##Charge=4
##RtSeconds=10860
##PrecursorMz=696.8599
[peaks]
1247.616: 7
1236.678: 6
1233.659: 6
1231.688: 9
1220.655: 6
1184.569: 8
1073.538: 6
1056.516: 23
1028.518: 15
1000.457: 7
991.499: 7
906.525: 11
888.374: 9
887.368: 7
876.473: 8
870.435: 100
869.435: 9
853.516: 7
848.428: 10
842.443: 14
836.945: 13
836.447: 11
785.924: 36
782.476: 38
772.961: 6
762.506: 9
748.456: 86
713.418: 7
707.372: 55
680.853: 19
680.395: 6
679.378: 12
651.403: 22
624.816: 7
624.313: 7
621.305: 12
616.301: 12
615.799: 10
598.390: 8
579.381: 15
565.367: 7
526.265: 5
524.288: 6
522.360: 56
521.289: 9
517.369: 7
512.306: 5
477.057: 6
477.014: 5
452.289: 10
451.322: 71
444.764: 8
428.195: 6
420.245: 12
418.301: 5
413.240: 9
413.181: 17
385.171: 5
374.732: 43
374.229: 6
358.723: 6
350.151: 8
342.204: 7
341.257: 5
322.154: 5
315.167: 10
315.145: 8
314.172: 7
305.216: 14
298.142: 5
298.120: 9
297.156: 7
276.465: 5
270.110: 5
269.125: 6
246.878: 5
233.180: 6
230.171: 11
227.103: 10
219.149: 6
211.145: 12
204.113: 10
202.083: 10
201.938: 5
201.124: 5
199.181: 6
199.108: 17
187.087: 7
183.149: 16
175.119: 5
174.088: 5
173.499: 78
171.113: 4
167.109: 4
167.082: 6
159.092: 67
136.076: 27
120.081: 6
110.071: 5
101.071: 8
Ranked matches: {"NSLC[Carbamidomethyl]PSGGNILTPLLQQDC[Carbamidomethyl]HQK[TMTpro]": "99%"}
Modified residues: carbamidomethylation on C4, carbamidomethylation on C19 and a TMTpro tag on K22 | Elemental formula: C111[13C]7H195N33[15N]2O38S2 | Mass error: +3.1 ppm | Bond coverage: 13 of 21 | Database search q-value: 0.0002 | Protein's organism: Mus musculus | Order not fixed by the main ion series: N1-S2, C4-N9, P13-L14
Annotated peaks: Imm-Q at 101.071, Imm-H at 110.071, a2 at 174.088, b2 at 202.083, b3-H2O at 297.156, b3-NH3 at 298.142, whole tag at 305.216, b3 at 315.167, y3(2+) at 358.723, y1 at 451.322, y10(3+) at 524.288, y2 at 579.381, y7-NH3(2+) at 615.799, y7-NH3(2+)+i at 616.301, y7(2+) at 624.313, y7(2+)+i at 624.816, y8(2+) at 680.853, y10(2+) at 785.924, y11(2+) at 836.447, y11(2+)+i at 836.945, y4 at 876.473, b9 at 887.368, y5 at 991.499, b10 at 1000.457, y7 at 1247.616

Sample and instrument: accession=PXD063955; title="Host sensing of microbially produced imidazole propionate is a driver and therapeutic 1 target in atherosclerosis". Source species: Mus musculus. The proteins had been digested by trypsin. Mass spectrometer Orbitrap Fusion, fragmentation HCD.